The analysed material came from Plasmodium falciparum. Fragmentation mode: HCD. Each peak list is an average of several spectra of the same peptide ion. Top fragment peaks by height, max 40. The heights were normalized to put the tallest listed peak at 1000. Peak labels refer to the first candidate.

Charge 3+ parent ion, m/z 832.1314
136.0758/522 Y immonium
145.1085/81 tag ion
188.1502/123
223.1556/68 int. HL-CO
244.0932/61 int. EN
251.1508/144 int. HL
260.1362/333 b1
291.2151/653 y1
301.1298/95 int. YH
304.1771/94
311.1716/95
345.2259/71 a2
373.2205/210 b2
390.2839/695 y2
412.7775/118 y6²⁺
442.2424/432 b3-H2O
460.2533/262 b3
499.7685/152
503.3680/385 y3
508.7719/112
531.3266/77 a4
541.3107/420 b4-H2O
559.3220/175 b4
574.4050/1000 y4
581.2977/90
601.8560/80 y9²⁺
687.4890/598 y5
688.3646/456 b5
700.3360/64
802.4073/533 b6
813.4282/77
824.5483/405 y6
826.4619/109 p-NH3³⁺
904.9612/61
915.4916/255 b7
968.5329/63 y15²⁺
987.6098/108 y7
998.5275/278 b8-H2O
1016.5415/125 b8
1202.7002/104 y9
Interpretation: [iTRAQ4plex]-DISVENLTYLNTYHLAIVK[iTRAQ4plex] (almost certain)
Monoisotopic mass: 2493.3723 Da | Share of listed intensity explained: 91% | Cleavages seen: 16 of 18 | Order not shown by the fragments: Y9-L10, N11-T12